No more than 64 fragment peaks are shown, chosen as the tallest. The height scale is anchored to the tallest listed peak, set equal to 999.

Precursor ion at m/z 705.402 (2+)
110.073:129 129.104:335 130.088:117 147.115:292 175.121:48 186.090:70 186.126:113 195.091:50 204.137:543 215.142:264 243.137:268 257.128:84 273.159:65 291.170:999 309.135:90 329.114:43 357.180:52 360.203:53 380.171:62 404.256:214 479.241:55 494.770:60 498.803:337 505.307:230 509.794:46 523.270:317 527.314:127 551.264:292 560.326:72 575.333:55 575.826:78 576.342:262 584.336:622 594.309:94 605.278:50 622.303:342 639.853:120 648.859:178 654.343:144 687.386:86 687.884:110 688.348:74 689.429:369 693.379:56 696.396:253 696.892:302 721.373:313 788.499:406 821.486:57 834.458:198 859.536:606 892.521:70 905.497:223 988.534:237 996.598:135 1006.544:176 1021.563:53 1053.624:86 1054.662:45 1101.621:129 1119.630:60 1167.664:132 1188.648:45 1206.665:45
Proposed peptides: {"LENGHAVLATISGK": "confident"}
Mods: none
Molecular formula: C61H104N18O20
Bond coverage: 13 of 13
Observed mass: 1408.789 Da
Order not fixed by the main ion series: none
Interpreted peaks: {"y1": 147.12, "y2": 204.14, "y3": 291.17, "y4": 404.26, "y5": 505.31, "y6": 576.34, "y7": 689.43, "y8": 788.50, "y9": 859.54, "y10": 996.60, "y10++": 498.80, "y11": 1053.62, "y11++": 527.31, "y12": 1167.66, "y12++": 584.34, "y13++": 648.86, "b2": 243.14, "b3": 357.18, "b5": 551.26, "b6": 622.30, "b7": 721.37, "b8": 834.46, "b9": 905.50, "b10": 1006.54, "b11": 1119.63, "b12": 1206.67, "y1-H2O": 129.10, "y1-NH3": 130.09, "y2-H2O": 186.13, "y3-H2O": 273.16, "y12-H2O++": 575.33, "y12-NH3++": 575.83, "y13-H2O++": 639.85, "b6-NH3": 605.28, "b10-H2O": 988.53, "b10-H2O++": 494.77, "b11-H2O": 1101.62, "b12-H2O": 1188.65, "a2": 215.14, "a5": 523.27, "a6": 594.31, "a7": 693.38, "prec-H2O++": 696.40, "prec-NH3++": 696.89, "int(GH)": 195.09, "int(NGH)": 309.14, "int(NGHA)": 380.17, "H immonium": 110.07}

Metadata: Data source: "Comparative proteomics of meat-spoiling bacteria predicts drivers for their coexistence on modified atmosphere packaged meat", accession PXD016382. The sample: material: bacterial cells; medium: meat simulation medium; time: exponential growth phase. Enzyme used for proteolysis: trypsin. MS instrument: Q Exactive HF-X | fragmentation: HCD.